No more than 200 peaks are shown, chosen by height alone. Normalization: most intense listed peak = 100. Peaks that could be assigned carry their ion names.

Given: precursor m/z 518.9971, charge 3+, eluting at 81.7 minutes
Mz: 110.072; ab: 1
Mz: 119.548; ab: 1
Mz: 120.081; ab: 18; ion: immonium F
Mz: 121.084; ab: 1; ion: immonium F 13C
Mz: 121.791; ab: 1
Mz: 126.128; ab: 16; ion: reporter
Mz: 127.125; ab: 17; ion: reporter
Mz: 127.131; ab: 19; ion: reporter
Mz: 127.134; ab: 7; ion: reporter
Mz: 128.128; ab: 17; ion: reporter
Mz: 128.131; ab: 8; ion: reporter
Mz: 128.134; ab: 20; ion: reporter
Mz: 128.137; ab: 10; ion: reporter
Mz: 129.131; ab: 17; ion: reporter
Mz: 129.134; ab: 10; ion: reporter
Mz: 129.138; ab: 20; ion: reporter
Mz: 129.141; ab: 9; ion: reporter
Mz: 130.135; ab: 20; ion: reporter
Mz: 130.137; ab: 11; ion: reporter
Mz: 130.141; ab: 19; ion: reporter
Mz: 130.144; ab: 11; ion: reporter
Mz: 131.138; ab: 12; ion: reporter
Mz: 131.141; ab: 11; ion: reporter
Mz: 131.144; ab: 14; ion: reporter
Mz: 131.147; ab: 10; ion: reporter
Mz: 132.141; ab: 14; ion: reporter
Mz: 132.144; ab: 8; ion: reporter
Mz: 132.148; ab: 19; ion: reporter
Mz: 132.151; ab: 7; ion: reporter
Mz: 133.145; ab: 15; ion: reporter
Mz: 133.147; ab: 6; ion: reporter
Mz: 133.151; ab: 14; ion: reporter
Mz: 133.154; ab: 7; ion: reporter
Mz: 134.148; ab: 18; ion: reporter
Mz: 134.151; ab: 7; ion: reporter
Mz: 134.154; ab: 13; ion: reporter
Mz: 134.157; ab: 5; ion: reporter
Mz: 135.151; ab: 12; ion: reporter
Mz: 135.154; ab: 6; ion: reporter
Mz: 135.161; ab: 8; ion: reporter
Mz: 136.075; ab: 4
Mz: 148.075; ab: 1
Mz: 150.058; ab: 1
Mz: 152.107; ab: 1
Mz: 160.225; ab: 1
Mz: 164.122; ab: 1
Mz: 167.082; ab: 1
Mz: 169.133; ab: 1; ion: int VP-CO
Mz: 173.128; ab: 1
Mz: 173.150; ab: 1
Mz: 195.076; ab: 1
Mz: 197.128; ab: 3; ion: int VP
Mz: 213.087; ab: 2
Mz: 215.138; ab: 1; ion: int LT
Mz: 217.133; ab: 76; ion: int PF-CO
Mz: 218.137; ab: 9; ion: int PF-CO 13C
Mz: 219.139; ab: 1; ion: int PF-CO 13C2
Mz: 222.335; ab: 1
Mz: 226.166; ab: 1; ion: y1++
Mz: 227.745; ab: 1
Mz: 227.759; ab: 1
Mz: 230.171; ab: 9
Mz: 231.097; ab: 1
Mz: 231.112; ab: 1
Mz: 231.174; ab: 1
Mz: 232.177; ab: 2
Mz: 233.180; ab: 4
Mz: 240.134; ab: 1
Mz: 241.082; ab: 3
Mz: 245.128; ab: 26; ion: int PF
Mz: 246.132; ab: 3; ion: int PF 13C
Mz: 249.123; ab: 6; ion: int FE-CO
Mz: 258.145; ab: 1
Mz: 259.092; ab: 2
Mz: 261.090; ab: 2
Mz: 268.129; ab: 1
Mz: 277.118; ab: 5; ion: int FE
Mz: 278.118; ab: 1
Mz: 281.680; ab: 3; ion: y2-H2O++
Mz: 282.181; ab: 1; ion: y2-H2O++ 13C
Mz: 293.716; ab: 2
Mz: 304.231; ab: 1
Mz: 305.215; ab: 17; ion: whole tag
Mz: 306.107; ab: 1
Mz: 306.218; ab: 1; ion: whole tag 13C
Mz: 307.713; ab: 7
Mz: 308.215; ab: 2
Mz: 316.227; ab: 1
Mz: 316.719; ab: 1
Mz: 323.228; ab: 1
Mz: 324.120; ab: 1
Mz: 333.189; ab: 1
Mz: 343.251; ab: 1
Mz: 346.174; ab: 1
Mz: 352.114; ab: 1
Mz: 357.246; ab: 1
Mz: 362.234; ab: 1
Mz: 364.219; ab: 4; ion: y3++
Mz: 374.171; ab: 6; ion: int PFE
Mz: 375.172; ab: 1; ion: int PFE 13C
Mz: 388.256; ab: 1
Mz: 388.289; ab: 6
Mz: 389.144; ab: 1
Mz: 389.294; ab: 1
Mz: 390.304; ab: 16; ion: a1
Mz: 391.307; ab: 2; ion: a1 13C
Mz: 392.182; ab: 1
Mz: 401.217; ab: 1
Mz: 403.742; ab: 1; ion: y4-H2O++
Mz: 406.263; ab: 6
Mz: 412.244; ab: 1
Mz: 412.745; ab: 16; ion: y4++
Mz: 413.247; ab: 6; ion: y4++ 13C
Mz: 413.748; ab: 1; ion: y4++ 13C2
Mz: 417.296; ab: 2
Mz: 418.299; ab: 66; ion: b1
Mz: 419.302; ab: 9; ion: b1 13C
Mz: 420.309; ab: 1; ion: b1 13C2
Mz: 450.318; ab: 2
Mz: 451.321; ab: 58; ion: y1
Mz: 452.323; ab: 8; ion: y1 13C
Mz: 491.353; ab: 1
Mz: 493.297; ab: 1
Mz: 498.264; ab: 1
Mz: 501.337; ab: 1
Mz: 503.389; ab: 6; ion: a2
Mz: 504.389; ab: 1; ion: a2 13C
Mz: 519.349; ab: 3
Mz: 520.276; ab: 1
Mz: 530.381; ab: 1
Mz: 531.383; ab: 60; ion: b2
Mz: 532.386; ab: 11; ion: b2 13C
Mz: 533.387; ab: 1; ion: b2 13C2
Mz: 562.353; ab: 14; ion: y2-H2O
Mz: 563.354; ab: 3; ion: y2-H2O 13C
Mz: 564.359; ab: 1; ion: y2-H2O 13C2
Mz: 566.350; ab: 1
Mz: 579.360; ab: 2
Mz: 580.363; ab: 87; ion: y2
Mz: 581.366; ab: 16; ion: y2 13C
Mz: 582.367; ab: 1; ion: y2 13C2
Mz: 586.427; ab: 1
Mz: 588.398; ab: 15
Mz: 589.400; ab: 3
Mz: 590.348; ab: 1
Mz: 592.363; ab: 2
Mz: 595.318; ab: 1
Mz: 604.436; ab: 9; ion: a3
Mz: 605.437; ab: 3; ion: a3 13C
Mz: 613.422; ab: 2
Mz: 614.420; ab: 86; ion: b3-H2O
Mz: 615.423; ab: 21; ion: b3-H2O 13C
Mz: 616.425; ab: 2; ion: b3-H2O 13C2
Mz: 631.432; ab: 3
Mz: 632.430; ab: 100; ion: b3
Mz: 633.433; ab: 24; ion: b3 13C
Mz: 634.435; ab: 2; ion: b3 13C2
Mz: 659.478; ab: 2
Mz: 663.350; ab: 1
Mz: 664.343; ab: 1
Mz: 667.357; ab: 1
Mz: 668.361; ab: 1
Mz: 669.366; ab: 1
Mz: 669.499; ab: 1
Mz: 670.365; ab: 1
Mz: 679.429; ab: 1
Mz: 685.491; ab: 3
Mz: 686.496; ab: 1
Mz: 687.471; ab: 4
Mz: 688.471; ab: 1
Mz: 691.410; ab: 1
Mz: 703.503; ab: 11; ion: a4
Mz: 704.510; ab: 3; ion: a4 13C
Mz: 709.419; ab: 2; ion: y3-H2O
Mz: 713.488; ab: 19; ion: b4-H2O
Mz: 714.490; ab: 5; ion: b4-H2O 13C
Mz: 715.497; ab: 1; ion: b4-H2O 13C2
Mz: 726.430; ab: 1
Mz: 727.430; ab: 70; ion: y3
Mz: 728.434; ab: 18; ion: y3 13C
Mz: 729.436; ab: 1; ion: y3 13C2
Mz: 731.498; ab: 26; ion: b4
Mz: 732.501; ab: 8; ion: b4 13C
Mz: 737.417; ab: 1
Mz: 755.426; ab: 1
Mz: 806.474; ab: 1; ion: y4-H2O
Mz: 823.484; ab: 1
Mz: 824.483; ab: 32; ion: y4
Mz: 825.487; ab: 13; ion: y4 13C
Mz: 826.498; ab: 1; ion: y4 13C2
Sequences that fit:
  [+304.2071]-LLTVPFEK[+304.2071] (prob. 99%)
Elemental formula: C62[13C]14H125N11[15N]4O18; Error: +1.1 ppm; Protein's organism: Homo sapiens; Residues whose order the peaks leave open: none

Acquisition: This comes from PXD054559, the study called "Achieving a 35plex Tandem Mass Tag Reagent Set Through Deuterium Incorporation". Sample from Homo sapiens. The sample: material: cells. Proteolysis was carried out with trypsin. Fragmentation type: HCD.